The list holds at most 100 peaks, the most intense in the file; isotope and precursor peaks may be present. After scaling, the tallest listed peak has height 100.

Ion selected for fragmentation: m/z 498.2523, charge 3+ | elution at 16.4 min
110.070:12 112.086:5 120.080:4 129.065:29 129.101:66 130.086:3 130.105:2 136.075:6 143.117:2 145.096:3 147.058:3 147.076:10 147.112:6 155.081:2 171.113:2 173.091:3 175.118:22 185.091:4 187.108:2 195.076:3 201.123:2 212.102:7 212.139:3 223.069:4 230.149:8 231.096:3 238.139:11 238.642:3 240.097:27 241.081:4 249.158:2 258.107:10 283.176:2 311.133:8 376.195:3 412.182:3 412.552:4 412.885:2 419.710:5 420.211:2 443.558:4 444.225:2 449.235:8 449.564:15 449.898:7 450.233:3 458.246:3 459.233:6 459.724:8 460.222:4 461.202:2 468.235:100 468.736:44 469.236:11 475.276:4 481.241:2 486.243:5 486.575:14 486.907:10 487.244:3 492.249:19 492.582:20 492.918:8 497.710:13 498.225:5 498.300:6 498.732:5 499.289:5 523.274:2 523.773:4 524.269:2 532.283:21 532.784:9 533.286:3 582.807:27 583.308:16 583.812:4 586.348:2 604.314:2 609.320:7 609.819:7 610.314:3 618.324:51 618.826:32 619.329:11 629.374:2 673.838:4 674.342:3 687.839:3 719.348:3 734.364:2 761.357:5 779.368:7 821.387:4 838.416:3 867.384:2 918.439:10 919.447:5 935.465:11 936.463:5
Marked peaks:
175.118 y1
475.276 y4
238.139 y4^2
604.314 y5
376.195 y6^2
838.416 y7
419.710 y7^2
935.465 y8
468.235 y8^2
532.283 y9^2
582.807 y10^2
618.324 y11^2
412.552 y11^3
258.107 b2
458.246 y4-NH3
821.387 y7-NH3
918.439 y8-NH3
459.233 y8-H2O^2
459.724 y8-NH3^2
523.274 y9-H2O^2
523.773 y9-NH3^2
609.320 y11-H2O^2
673.838 y12-NH3^2
240.097 b2-H2O
241.081 b2-NH3
311.133 b3-H2O
412.182 b4-H2O
492.249 precursor-H2O^3
492.582 precursor-NH3^3
145.096 AT-CO internal
155.081 AT-H2O internal
173.091 AT internal
185.091 PS internal
212.139 TK-H2O internal
230.149 TK internal
461.202 PSFE internal
112.086 imm. R-NH3
120.080 imm. F
238.642 y4^2+i
412.885 y11^3+i
420.211 y7^2+i
460.222 y8-NH3^2+i
468.736 y8^2+i
469.236 y8^2+2i
492.918 precursor-NH3^3+i
524.269 y9-NH3^2+i
532.784 y9^2+i
533.286 y9^2+2i
583.308 y10^2+i
583.812 y10^2+2i
609.819 y11-H2O^2+i
618.826 y11^2+i
619.329 y11^2+2i
674.342 y12-NH3^2+i
919.447 y8-NH3+i
936.463 y8+i
Proposed sequence: EQATKPSFESGRR (prob. 99%)
Mods: none; Elemental formula: C62H101N21O22; Error: -5.3 ppm; Matched intensity: 67%; Cleavages seen: 9 of 12; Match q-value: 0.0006; From protein: RNA-binding motif protein, X chromosome (RBMX, P38159); Protein positions: 82-94; Organism: Homo sapiens; Termini: one end was not made by the enzyme; Order taken from the database: E1-Q2, S10-R12

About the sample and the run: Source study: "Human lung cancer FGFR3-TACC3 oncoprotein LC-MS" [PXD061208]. Sample source (organism): Homo sapiens. Sample conditions: strain: A549; material: cell lysate immunoprecipitate; extract: anti-FLAG immunoprecipitation. The peptides result from digestion with trypsin. MS/MS on Orbitrap Exploris 480, fragmentation by HCD.